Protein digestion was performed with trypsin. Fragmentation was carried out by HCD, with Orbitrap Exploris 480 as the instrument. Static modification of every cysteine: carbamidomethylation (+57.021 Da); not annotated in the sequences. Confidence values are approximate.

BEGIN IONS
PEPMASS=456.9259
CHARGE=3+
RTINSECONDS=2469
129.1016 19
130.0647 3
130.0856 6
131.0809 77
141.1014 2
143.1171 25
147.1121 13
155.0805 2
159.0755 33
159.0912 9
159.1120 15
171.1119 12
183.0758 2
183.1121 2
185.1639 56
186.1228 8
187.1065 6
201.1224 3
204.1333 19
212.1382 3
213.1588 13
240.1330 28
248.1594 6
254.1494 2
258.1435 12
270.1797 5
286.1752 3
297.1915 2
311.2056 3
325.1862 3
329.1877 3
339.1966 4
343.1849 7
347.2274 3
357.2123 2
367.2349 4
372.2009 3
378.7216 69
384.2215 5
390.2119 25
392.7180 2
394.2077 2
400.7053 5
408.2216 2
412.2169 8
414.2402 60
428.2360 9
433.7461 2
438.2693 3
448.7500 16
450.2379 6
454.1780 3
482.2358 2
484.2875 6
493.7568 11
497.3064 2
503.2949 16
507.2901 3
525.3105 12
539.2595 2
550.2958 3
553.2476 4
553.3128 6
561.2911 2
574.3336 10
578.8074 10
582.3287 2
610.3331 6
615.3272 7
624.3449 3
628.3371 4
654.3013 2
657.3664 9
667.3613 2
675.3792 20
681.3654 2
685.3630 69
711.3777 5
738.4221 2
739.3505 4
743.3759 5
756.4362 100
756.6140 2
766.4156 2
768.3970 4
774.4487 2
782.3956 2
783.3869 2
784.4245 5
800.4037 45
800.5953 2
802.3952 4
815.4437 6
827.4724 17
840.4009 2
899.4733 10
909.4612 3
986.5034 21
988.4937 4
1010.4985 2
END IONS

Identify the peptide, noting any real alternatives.
LVGLSVGQMHVTK (99%)

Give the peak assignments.
185.1639 a2; 800.4037 y7; 240.1330 int(GLS-18); 986.5034 y9; 129.1016 y1-18; 147.1121 y1; 213.1588 b2; 258.1435 int(GLS); 493.7568 y9^2; 578.8074 y11^2; 899.4733 y8; 615.3272 y5; 248.1594 y2; 484.2875 y4; 450.2379 y8^2; 130.0856 y1-17; 400.7053 y7^2; 270.1797 b3; 743.3759 y6; 628.3371 y12^2; 347.2274 y3; 550.2958 y10^2; 782.3956 y7-18; 357.2123 int(VGLS)

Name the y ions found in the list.
y1, y2, y3, y4, y5, y6, y7, y8, y9, y10, y11 and y12.